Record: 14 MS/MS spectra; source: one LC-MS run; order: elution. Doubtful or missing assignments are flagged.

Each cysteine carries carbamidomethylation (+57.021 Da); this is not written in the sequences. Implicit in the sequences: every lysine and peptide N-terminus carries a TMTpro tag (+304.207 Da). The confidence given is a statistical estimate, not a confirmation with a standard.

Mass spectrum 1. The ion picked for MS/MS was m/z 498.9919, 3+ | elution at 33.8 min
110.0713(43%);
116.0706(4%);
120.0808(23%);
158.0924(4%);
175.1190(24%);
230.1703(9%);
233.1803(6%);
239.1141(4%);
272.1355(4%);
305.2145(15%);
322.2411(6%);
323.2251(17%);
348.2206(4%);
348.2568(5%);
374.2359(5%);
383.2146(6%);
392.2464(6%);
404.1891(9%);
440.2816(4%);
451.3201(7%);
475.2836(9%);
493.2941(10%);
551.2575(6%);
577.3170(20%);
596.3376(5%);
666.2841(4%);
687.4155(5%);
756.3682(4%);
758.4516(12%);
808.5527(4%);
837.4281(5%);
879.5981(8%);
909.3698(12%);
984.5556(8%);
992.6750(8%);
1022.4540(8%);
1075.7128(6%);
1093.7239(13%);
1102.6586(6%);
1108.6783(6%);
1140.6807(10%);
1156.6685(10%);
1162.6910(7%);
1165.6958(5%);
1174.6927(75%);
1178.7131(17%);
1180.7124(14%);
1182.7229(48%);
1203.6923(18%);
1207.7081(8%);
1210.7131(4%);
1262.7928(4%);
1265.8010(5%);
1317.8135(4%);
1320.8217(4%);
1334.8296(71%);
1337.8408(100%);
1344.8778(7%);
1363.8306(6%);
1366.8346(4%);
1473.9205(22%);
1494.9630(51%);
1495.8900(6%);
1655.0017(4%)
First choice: KAAITVQR (90%)
Labelled peaks: y1 (175.1190), y6 (687.4155), y7 (758.4516), b2 (808.5527), b3 (879.5981), b4 (992.6750), b5 (1093.7239), y1-NH3 (158.0924), b5-H2O (1075.7128), p (1494.9630), cleaved tag (305.2145)

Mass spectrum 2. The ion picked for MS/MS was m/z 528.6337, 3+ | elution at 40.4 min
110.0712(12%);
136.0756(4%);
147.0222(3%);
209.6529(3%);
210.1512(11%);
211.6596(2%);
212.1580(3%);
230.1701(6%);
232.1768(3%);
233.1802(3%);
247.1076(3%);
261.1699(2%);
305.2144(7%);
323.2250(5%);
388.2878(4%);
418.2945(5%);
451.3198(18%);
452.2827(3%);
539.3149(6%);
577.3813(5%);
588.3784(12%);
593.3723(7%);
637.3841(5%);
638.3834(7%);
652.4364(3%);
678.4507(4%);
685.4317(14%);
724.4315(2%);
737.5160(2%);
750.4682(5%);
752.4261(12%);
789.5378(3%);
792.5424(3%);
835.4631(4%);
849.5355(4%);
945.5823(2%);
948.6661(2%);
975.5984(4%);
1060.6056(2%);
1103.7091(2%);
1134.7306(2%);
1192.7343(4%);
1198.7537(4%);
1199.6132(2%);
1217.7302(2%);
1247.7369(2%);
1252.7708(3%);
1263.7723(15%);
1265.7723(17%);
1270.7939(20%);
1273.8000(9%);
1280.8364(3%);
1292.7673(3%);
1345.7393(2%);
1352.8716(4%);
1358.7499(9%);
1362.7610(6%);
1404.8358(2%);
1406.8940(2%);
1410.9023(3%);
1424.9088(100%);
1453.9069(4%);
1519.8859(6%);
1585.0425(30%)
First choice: FSVNM[Oxidation]PHK (99%)
Labelled peaks: y1 (451.3198), y2 (588.3784), y3 (685.4317), b1 (452.2827), b2 (539.3149), b3 (638.3834), b4 (752.4261), b5-CH4SO (835.4631), a4 (724.4315), imm. H (110.0712), cleaved tag (305.2144)

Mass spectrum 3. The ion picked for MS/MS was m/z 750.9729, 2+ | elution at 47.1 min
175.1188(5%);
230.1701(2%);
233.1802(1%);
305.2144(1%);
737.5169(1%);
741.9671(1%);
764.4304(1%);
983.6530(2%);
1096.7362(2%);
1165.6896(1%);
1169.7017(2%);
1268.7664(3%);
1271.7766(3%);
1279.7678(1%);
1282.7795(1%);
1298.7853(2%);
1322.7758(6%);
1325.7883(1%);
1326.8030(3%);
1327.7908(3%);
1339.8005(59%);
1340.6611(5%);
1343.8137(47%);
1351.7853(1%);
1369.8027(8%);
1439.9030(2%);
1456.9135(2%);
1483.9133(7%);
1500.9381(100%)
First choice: KFVLTER (90%)
Labelled peaks: y1 (175.1188), y6 (764.4304), b1 (737.5169), b3 (983.6530), b4 (1096.7362), p-H2O(2+) (741.9671), p (1500.9381), cleaved tag (305.2144)

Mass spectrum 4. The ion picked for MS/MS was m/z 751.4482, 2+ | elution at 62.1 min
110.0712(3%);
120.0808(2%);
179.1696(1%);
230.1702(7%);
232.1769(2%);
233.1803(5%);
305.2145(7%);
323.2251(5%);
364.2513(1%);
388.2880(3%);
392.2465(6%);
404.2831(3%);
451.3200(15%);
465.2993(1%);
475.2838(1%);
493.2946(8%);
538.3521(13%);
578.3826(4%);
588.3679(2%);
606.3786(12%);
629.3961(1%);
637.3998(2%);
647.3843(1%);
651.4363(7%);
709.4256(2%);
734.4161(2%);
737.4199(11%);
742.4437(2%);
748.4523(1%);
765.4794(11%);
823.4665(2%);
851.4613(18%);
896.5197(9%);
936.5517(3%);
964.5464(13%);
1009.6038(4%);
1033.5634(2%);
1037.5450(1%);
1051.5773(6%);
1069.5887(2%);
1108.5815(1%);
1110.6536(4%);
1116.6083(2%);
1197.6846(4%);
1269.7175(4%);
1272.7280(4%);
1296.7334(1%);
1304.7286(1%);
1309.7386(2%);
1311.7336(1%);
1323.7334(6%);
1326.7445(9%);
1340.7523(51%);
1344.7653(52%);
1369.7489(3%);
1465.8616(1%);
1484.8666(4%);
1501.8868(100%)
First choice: STLMNLSK (99%)
Labelled peaks: y1 (451.3200), y2 (538.3521), y3 (651.4363), y4 (765.4794), y5 (896.5197), y6 (1009.6038), y7 (1110.6536), b1 (392.2465), b2 (493.2946), b3 (606.3786), b4 (737.4199), b5 (851.4613), b6 (964.5464), b7 (1051.5773), y4-NH3 (748.4523), b2-H2O (475.2838), b3-H2O (588.3679), b7-H2O (1033.5634), a1 (364.2513), a2 (465.2993), a3 (578.3826), a4 (709.4256), a5 (823.4665), a6 (936.5517), p-H2O(2+) (742.4437), p (1501.8868), cleaved tag (305.2145)

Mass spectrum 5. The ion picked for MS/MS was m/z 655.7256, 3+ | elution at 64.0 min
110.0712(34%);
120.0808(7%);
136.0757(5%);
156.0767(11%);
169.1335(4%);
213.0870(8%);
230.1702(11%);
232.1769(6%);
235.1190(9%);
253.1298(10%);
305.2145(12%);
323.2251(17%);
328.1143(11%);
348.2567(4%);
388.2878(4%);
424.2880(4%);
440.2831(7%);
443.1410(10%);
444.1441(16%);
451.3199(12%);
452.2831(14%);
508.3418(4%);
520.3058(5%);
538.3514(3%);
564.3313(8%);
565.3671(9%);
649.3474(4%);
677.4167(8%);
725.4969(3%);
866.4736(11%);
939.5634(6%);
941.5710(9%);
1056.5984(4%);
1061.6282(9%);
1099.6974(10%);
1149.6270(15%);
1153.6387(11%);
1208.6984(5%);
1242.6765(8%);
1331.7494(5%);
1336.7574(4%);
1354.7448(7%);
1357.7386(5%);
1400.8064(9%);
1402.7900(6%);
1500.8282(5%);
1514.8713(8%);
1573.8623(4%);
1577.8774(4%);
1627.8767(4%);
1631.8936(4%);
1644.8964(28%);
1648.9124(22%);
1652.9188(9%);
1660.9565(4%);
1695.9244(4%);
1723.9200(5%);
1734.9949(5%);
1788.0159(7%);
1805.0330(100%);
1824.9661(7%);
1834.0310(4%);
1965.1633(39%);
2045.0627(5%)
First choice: IWFDSEKK (80%)
Labelled peaks: y1 (451.3199), y4 (1099.6974), b4 (866.4736), b7 (1514.8713), p (1965.1633), imm. F (120.0808), cleaved tag (305.2145)

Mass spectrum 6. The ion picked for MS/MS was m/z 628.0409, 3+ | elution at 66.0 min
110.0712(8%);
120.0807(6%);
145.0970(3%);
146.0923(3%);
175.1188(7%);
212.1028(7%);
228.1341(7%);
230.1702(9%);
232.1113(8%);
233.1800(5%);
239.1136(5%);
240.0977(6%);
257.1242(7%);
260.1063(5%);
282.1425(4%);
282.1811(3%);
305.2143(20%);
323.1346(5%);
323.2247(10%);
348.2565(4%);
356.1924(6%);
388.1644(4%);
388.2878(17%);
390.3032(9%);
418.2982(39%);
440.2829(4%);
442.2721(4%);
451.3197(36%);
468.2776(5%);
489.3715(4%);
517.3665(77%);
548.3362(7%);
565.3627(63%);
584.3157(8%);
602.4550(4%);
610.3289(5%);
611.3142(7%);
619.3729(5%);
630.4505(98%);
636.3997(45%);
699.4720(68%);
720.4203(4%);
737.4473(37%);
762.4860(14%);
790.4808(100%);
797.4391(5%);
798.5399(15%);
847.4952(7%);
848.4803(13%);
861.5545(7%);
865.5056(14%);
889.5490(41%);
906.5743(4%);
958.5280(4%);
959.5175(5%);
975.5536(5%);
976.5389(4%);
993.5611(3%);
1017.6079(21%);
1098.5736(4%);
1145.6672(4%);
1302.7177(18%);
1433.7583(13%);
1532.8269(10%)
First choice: IVICVQQTANK (99%)
Labelled peaks: y1 (451.3197), y2 (565.3627), y3 (636.3997), y4 (737.4473), y5 (865.5056), y6 (993.5611), b1 (418.2982), b2 (517.3665), b3 (630.4505), b4 (790.4808), b5 (889.5490), b6 (1017.6079), b7 (1145.6672), y2-NH3 (548.3362), y3-NH3 (619.3729), y4-NH3 (720.4203), y5-H2O (847.4952), y5-NH3 (848.4803), y6-H2O (975.5536), y6-NH3 (976.5389), a1 (390.3032), a2 (489.3715), a3 (602.4550), a4 (762.4860), a5 (861.5545), int. VQ (228.1341), int. CV-CO (232.1113), int. QQ (257.1242), int. CV (260.1063), int. VQQ (356.1924), int. CVQ (388.1644), cleaved tag (305.2143)

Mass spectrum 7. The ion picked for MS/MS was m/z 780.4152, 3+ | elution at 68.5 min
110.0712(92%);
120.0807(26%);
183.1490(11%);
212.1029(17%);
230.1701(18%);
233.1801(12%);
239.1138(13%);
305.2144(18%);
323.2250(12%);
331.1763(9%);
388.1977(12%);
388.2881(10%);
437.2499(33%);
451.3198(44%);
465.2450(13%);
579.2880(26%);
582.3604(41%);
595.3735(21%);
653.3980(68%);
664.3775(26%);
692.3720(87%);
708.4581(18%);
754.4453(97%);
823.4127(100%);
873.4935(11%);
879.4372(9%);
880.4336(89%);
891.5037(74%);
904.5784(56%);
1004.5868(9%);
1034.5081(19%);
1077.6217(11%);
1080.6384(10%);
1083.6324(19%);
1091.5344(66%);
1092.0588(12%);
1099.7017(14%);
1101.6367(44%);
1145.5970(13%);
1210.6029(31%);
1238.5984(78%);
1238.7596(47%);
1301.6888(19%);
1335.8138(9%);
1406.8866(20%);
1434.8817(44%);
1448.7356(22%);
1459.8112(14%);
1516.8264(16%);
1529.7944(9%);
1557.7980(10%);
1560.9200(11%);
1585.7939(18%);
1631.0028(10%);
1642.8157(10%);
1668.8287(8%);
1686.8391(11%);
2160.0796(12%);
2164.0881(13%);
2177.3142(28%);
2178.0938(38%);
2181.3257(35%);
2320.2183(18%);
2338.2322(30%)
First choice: CNIMGPGGFPIHTAMK (99%)
Labelled peaks: y1 (451.3198), y2 (582.3604), y3 (653.3980), y4 (754.4453), y5 (891.5037), y6 (1004.5868), y7 (1101.6367), y11 (1459.8112), y12 (1516.8264), b1 (465.2450), b2 (579.2880), b3 (692.3720), b4 (823.4127), b5 (880.4336), b7 (1034.5081), b8 (1091.5344), b9 (1238.5984), b11 (1448.7356), b12 (1585.7939), b13 (1686.8391), b14(2+) (879.4372), y5-H2O (873.4935), y7-H2O (1083.6324), b13-H2O (1668.8287), a1 (437.2499), a3 (664.3775), a9 (1210.6029), a12 (1557.7980), int. GPG (212.1029), int. HT (239.1138), imm. H (110.0712), imm. F (120.0807), cleaved tag (305.2144)

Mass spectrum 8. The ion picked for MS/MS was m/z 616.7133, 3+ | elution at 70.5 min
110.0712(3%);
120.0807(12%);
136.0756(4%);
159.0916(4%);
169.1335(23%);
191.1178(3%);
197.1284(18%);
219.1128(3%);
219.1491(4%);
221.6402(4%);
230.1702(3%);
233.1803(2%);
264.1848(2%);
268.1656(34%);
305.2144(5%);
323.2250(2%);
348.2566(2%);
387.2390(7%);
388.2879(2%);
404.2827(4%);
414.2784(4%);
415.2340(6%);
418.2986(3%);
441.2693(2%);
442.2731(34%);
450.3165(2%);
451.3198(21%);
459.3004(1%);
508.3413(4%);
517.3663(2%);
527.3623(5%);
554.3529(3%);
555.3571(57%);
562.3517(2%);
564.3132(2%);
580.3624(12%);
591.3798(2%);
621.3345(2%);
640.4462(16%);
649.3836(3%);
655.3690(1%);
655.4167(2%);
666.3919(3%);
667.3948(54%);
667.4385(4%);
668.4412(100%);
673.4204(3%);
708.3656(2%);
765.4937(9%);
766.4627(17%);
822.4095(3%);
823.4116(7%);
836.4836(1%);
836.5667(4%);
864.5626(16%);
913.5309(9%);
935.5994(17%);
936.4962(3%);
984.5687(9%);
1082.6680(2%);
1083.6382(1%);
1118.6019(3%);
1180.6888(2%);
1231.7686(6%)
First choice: HLIPVAFVSEK (99%)
Labelled peaks: y1 (451.3198), y2 (580.3624), y3 (667.3948), y4 (766.4627), y5 (913.5309), y6 (984.5687), y7 (1083.6382), y8 (1180.6888), b1 (442.2731), b1(2+) (221.6402), b2 (555.3571), b3 (668.4412), b4 (765.4937), b5 (864.5626), b6 (935.5994), b7 (1082.6680), y2-H2O (562.3517), y3-H2O (649.3836), b6-H2O(2+) (459.3004), a1 (414.2784), a2 (527.3623), a3 (640.4462), a5 (836.5667), int. PV-CO (169.1335), int. AF-CO (191.1178), int. PV (197.1284), int. AF (219.1128), int. PVA (268.1656), int. PVAF (415.2340), imm. H (110.0712), imm. F (120.0807), cleaved tag (305.2144)

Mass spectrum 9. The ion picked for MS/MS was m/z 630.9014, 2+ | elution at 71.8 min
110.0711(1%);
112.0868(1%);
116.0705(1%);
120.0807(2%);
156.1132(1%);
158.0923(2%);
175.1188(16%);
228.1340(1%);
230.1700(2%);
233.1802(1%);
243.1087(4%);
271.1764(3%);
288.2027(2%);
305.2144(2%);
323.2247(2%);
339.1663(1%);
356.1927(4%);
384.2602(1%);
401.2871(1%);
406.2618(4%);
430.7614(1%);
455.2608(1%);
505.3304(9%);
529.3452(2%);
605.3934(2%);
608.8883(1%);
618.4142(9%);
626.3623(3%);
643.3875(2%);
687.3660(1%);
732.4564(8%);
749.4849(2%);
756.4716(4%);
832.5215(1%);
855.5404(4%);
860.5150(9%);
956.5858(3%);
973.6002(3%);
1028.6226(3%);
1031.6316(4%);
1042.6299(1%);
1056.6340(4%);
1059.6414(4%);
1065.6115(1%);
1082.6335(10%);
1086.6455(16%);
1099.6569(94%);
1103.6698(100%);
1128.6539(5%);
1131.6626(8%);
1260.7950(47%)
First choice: TVLNQILR (99%)
Labelled peaks: y1 (175.1188), y2 (288.2027), y3 (401.2871), y4 (529.3452), y5 (643.3875), y6 (756.4716), y7 (855.5404), b1 (406.2618), b2 (505.3304), b3 (618.4142), b4 (732.4564), b5 (860.5150), b6 (973.6002), y1-NH3 (158.0923), y2-NH3 (271.1764), y3-NH3 (384.2602), y5-NH3 (626.3623), a5 (832.5215), p (1260.7950), int. LNQ (356.1927), int. VLNQ (455.2608), imm. R-NH3 (112.0868), cleaved tag (305.2144)

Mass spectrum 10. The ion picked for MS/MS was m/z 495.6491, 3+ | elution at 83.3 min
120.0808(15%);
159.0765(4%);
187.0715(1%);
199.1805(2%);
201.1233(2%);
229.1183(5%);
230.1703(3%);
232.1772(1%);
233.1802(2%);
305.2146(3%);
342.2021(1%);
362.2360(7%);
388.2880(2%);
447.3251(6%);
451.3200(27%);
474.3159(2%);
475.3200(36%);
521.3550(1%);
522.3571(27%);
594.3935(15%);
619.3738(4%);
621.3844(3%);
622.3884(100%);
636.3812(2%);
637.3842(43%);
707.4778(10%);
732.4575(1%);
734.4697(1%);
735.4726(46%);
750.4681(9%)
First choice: GLFIIDAK (99%)
Labelled peaks: y1 (451.3200), y2 (522.3571), y3 (637.3842), y4 (750.4681), b1 (362.2360), b2 (475.3200), b3 (622.3884), b4 (735.4726), y3-H2O (619.3738), y4-H2O (732.4575), a2 (447.3251), a3 (594.3935), a4 (707.4778), int. DA-CO (159.0765), int. DA (187.0715), int. ID-CO (201.1233), int. ID (229.1183), int. IID (342.2021), imm. F (120.0808), cleaved tag (305.2146)

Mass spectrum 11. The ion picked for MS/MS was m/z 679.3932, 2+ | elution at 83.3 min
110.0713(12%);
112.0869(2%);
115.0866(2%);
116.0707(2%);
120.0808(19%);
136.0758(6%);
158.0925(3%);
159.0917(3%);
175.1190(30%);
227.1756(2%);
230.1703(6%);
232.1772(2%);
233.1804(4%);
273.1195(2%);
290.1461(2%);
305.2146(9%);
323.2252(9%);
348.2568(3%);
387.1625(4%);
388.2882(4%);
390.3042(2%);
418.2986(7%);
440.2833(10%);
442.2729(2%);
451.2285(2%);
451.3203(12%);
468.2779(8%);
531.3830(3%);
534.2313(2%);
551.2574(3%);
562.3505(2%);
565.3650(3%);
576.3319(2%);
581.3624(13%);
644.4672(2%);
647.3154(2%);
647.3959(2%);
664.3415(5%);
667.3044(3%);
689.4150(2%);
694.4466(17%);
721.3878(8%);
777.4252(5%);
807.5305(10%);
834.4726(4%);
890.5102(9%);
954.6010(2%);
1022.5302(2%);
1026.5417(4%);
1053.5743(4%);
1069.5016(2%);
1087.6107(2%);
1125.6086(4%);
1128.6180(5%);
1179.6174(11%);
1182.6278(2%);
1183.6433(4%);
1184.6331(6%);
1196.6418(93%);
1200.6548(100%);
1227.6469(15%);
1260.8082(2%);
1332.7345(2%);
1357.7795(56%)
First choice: YLILFNDR (99%)
Labelled peaks: y1 (175.1190), y2 (290.1461), y4 (551.2574), y5 (664.3415), y6 (777.4252), y7 (890.5102), b1 (468.2779), b2 (581.3624), b3 (694.4466), b4 (807.5305), b5 (954.6010), y1-NH3 (158.0925), y2-NH3 (273.1195), y3-NH3 (387.1625), y4-NH3 (534.2313), y5-NH3 (647.3154), a1 (440.2833), p (1357.7795), imm. R-NH3 (112.0869), imm. F (120.0808), imm. Y (136.0758), cleaved tag (305.2146)

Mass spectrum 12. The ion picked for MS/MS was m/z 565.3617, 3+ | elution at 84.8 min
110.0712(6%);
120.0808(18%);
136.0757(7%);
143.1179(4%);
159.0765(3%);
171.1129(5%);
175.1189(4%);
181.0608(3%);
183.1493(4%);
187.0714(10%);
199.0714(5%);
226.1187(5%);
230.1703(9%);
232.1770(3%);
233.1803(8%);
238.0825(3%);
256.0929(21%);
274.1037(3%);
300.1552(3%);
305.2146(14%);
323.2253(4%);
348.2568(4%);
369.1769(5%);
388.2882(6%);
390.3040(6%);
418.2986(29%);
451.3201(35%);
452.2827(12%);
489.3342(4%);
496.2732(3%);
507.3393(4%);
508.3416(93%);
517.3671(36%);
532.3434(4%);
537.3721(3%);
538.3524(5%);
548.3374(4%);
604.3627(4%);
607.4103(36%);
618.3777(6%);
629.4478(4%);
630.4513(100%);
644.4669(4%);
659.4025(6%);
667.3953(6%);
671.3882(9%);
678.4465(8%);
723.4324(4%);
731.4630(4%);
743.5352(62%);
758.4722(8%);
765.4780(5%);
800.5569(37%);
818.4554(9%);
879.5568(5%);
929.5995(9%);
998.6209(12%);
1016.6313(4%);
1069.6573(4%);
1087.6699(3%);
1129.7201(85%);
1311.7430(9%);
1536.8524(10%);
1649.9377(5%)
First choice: LVLLGESAVGK (99%)
Labelled peaks: y1 (451.3201), y2 (508.3416), y3 (607.4103), y4 (678.4465), y5 (765.4780), b1 (418.2986), b2 (517.3671), b3 (630.4513), b4 (743.5352), b5 (800.5569), b6 (929.5995), b7 (1016.6313), b8 (1087.6699), b7-H2O (998.6209), b8-H2O (1069.6573), a1 (390.3040), int. LG-CO (143.1179), int. SA (159.0765), int. LG (171.1129), int. GE (187.0714), int. GES-H2O (256.0929), int. GES (274.1037), int. LGE (300.1552), cleaved tag (305.2146)

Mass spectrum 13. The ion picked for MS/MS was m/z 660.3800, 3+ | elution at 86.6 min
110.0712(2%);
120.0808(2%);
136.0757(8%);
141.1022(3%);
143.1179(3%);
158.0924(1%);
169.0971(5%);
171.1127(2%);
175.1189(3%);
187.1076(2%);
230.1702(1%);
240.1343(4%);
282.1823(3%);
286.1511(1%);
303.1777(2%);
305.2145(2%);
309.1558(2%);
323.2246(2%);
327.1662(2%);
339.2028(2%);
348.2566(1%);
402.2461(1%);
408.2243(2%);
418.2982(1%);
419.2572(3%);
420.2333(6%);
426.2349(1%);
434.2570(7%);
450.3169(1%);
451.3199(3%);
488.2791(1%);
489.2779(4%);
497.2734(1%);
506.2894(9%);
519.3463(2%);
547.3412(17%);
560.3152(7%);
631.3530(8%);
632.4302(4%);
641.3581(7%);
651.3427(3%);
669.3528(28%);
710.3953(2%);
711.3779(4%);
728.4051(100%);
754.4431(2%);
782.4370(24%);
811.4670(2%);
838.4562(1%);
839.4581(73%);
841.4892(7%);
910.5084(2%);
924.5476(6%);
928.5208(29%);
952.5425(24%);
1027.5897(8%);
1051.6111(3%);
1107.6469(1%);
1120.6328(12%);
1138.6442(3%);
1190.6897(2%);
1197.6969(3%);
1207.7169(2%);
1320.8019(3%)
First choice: NSYLGLVSLPAASVAGR (99%)
Labelled peaks: y1 (175.1189), y3 (303.1777), y4 (402.2461), y5 (489.2779), y6 (560.3152), y7 (631.3530), y8 (728.4051), y9 (841.4892), y10 (928.5208), y11 (1027.5897), y13 (1197.6969), b1 (419.2572), b2 (506.2894), b3 (669.3528), b4 (782.4370), b5 (839.4581), b6 (952.5425), b7 (1051.6111), b8 (1138.6442), y1-NH3 (158.0924), y3-NH3 (286.1511), y8-H2O (710.3953), y8-NH3 (711.3779), y10-H2O (910.5084), b2-H2O (488.2791), b3-H2O (651.3427), b8-H2O (1120.6328), a3 (641.3581), a4 (754.4431), a5 (811.4670), a6 (924.5476), int. PA-CO (141.1022), int. LG-CO (143.1179), int. PA (169.0971), int. LG (171.1127), int. VS (187.1076), int. PAA (240.1343), int. LPA (282.1823), int. PAAS (327.1662), int. PAASV (426.2349), int. PAASVA (497.2734), imm. Y (136.0757), cleaved tag (305.2145)

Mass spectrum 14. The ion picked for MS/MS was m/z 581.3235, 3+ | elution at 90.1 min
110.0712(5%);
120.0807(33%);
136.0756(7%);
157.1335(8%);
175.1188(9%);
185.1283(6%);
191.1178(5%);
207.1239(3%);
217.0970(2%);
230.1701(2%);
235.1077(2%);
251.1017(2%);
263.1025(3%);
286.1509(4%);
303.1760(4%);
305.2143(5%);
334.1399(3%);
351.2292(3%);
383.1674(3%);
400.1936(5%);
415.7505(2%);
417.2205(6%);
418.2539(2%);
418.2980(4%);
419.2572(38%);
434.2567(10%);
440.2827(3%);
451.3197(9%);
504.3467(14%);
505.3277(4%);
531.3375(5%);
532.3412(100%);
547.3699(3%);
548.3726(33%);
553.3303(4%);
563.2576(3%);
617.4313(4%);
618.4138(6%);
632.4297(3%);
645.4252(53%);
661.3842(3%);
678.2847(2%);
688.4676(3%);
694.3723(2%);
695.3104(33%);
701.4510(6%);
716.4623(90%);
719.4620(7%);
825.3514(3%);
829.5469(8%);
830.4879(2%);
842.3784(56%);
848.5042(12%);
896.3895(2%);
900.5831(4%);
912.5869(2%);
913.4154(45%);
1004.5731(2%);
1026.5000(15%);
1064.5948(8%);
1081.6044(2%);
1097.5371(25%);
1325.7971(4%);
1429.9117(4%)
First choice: NIIALAFDYNQR (99%)
Labelled peaks: y1 (175.1188), y2 (303.1760), y3 (417.2205), y5 (695.3104), y6 (842.3784), y7 (913.4154), y8 (1026.5000), y9 (1097.5371), b1 (419.2572), b2 (532.3412), b3 (645.4252), b4 (716.4623), b5 (829.5469), b6 (900.5831), y2-NH3 (286.1509), y3-NH3 (400.1936), y4-NH3 (563.2576), y5-NH3 (678.2847), y6-NH3 (825.3514), y7-NH3 (896.3895), a2 (504.3467), a3 (617.4313), a4 (688.4676), int. IA-CO (157.1335), int. IA (185.1283), int. FD-CO (235.1077), int. FD (263.1025), int. AFD (334.1399), imm. F (120.0807), imm. Y (136.0756), cleaved tag (305.2143)

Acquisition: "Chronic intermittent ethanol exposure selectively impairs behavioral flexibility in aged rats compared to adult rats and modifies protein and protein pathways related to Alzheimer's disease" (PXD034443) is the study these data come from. The sample derives from Rattus norvegicus. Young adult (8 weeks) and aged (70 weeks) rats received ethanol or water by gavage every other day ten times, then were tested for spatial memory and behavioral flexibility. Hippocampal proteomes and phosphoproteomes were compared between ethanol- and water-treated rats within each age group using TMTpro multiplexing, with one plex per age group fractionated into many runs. Recorded for this sample: material: hippocampus; time: aged (70 weeks old at start); tmt mix: ethanol gavage and water gavage rats; fraction: 5. The enzyme used for digestion was trypsin. The instrument in this experiment was Q Exactive HF.